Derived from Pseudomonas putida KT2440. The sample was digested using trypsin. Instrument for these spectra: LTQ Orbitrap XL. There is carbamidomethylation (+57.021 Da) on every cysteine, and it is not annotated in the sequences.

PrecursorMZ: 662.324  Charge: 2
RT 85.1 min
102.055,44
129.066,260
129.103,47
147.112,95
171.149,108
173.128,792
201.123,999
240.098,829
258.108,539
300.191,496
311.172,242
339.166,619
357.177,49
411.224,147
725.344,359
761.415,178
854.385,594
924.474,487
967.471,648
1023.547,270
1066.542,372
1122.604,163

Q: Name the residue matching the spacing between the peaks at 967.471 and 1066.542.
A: The residue matching the gap of 99.071 is valine (V), residue mass 99.068.

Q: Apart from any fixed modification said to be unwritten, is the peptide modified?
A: No modification to report.

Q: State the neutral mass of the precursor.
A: That works out to 1322.633 Da: (m/z − 1.00728) × 2.

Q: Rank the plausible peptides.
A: EQVLENAETYK (firm)

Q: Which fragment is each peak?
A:
102.055: a1
129.103: y1-H2O
147.112: y1
240.098: b2-H2O
258.108: b2
339.166: b3-H2O
357.177: b3
411.224: y3
725.344: y6
854.385: y7
967.471: y8
1066.542: y9
Looks chimeric with: TVVVYANTSAAVK (2+), giving b2 201.123, b3 300.191, y8 761.415, y9 924.474, y10 1023.547